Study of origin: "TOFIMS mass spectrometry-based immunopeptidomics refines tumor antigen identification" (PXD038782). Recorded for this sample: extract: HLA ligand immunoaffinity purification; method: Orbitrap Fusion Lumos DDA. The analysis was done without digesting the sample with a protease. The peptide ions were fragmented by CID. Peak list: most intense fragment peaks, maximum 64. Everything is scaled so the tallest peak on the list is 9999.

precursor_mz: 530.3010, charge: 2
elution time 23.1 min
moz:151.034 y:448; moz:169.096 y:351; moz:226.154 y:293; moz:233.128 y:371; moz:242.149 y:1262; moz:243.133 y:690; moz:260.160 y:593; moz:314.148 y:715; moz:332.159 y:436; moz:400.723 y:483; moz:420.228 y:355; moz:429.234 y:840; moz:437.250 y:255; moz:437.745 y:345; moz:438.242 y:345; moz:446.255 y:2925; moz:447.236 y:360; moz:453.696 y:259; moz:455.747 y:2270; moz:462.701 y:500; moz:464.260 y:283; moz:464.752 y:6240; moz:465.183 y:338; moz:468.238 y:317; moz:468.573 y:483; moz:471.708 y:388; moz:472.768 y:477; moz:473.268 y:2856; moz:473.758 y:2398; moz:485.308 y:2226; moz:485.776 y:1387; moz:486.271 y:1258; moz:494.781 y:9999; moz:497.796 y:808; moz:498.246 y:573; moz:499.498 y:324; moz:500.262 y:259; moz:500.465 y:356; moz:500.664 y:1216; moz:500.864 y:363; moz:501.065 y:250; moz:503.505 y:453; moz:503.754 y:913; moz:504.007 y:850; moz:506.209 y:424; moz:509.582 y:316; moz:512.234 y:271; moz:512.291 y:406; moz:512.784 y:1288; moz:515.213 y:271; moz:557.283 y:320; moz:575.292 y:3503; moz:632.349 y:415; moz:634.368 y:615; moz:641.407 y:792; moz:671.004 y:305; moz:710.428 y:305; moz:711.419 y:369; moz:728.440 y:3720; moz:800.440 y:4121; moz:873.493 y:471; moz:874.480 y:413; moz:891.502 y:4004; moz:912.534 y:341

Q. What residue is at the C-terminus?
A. Leucine or isoleucine, i.e. L/I.

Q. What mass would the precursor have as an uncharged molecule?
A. 1058.587 Da = 2 × (m/z − 1.00728).

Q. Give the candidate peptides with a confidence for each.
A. APYSRPKQL (confidence 99%)

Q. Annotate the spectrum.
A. 260.160 = y2+; 485.308 = y4+; 641.407 = y5+; 728.440 = y6+; 891.502 = y7+; 446.255 = y7++; 494.781 = y8++; 169.096 = b2+; 332.159 = b3+; 575.292 = b5+; 800.440 = b7+; 400.723 = b7++; 464.752 = b8++; 242.149 = y2-H2O+; 243.133 = y2-NH3+; 710.428 = y6-H2O+; 711.419 = y6-NH3+; 873.493 = y7-H2O+; 874.480 = y7-NH3+; 437.250 = y7-H2O++; 437.745 = y7-NH3++; 485.776 = y8-H2O++; 486.271 = y8-NH3++; 314.148 = b3-H2O+; 557.283 = b5-H2O+; 455.747 = b8-H2O++; 226.154 = int(PK)

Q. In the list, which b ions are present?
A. b2, b3, b5, b7 and b8.

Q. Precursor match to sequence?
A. The expected m/z is 530.3009, making the error +0.2 ppm.

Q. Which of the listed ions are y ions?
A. y2, y4, y5, y6, y7 and y8.